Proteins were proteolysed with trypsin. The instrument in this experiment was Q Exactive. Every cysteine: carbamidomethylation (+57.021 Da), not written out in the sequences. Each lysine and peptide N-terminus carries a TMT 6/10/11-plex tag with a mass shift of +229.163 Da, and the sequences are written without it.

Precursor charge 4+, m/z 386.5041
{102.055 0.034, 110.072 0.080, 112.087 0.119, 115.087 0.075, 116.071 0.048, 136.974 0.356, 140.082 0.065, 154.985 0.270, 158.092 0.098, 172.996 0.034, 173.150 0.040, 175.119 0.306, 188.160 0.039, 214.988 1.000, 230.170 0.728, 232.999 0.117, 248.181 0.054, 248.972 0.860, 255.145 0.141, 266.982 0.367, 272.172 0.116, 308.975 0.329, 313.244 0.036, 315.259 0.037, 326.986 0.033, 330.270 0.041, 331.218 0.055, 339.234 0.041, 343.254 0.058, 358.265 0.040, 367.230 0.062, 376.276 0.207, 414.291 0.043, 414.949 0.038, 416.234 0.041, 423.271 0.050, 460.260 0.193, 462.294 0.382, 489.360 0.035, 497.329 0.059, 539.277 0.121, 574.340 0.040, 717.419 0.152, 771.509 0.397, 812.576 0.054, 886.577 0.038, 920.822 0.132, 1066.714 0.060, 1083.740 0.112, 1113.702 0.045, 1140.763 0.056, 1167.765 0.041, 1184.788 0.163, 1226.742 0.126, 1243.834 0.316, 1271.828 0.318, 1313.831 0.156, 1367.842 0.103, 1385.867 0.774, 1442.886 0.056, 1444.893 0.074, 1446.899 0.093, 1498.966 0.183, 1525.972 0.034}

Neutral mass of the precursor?
That works out to 1541.987 Da: (m/z − 1.00728) × 4.

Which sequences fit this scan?
ETPKKPR, 0.95

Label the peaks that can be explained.
102.055 -> Imm-E, 112.087 -> Imm-R-NH3, 158.092 -> y(1)-NH3, 175.119 -> y(1), 230.170 -> cleaved tag, 255.145 -> y(2)-NH3, 272.172 -> y(2), 331.218 -> a(1), 460.260 -> b(2), 1066.714 -> y(5)-NH3, 1083.740 -> y(5), 1167.765 -> y(6)-NH3, 1184.788 -> y(6), 1243.834 -> a(5), 1271.828 -> b(5)

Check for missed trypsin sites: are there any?
Missed cleavages: 1; C-terminal to K4.

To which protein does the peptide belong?
Alanine--tRNA ligase (alaS, P67010), residues 56 to 62.